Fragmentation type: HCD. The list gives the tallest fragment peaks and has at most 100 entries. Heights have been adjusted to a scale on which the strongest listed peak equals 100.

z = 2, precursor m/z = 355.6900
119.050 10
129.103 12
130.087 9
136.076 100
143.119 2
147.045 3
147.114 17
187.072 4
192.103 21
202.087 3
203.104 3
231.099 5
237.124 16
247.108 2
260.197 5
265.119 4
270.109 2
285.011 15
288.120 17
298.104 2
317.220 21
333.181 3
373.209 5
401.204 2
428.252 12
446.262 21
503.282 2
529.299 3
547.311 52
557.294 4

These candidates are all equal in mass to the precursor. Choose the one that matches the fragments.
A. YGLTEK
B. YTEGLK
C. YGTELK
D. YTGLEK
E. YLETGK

YTEGLK, listed as B. Matched b and y ions per candidate: 2 for A, 6 for B, 3 for C, 4 for D and 2 for E.

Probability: 99%
Peak identities: 129.103 y1-H2O, 130.087 y1-NH3, 136.076 immonium Y, 147.114 y1, 187.072 internal EG, 203.104 internal TE-CO, 231.099 internal TE, 237.124 a2, 247.108 b2-H2O, 260.197 y2, 265.119 b2, 270.109 internal TEG-H2O, 288.120 internal TEG, 317.220 y3, 401.204 internal TEGL, 428.252 y4-H2O, 446.262 y4, 529.299 y5-H2O, 547.311 y5